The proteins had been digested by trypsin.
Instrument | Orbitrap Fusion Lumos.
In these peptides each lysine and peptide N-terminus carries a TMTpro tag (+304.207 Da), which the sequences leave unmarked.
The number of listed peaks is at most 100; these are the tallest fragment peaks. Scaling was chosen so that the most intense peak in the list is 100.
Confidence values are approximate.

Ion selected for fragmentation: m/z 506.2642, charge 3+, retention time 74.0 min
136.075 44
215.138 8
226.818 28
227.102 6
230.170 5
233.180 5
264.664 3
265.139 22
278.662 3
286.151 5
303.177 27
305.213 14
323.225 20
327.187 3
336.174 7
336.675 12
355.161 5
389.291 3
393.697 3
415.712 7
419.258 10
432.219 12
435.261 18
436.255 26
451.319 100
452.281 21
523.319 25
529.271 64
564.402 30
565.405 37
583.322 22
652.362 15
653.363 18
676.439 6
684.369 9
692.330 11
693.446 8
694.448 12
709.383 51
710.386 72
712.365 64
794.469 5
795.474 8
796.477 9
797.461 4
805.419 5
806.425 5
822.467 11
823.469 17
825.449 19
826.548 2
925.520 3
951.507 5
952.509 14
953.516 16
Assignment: MFELYPEQR
Assignment confidence: 0.99
Molecular formula: C63[13C]7H106N14[15N]2O19S
Precursor error: -0.6 ppm
Matched intensity: 35%
Cleavages seen: 7 of 8
Residues the ladder does not order: Q8-R9
Fragment matches: {"136.075": "immonium Y", "265.139": "y4²⁺", "286.151": "y2-NH3", "303.177": "y2", "305.213": "tag ion", "355.161": "int. PEQ", "432.219": "y3", "436.255": "b1", "529.271": "y4", "583.322": "b2", "684.369": "a3", "692.330": "y5", "712.365": "b3", "805.419": "y6", "825.449": "b4"}
Further peaks fit a co-eluting peptide: FAEGLEIK (3+), giving y1 451.319, b2 523.319, y2 564.402, b3 652.362, y3 693.446, b4 709.383, b5 822.467, b6 951.507